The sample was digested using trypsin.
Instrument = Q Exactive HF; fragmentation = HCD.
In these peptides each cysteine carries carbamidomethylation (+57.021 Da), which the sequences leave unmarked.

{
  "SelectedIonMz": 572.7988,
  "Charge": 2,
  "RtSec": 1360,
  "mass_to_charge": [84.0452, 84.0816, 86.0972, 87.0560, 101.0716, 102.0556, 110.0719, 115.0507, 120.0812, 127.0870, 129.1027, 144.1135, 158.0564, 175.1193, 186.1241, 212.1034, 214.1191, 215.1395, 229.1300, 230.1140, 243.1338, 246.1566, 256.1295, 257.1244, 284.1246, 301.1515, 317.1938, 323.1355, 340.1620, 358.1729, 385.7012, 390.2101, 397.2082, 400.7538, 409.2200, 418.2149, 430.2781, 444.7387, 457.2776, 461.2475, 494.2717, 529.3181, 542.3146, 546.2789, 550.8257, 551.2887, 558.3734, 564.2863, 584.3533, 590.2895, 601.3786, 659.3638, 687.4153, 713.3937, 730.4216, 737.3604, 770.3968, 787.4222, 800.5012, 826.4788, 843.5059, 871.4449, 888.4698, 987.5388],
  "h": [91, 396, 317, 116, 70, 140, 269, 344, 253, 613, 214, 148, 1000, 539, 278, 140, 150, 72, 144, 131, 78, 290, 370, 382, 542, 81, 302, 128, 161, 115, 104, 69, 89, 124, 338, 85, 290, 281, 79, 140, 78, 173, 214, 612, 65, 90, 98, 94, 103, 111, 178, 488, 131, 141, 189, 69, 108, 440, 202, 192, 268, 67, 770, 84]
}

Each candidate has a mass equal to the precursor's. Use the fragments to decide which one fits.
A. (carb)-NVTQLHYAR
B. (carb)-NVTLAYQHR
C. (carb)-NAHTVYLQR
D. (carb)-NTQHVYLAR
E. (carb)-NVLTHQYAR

The answer is A.

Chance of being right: 0.90
Interpreted peaks: 84.0452 -> immonium Q-NH3, 86.0972 -> immonium L/I, 87.0560 -> immonium N, 101.0716 -> immonium Q, 110.0719 -> immonium H, 158.0564 -> b1, 175.1193 -> y1, 212.1034 -> int. TQ-H2O, 229.1300 -> a2, 230.1140 -> int. TQ, 246.1566 -> y2, 257.1244 -> b2, 340.1620 -> b3-H2O, 358.1729 -> b3, 385.7012 -> y6-NH3^2, 409.2200 -> y3, 444.7387 -> y7^2, 494.2717 -> y8^2, 546.2789 -> y4, 564.2863 -> precursor-NH3^2, 659.3638 -> y5, 770.3968 -> y6-NH3, 787.4222 -> y6, 871.4449 -> y7-NH3, 888.4698 -> y7, 987.5388 -> y8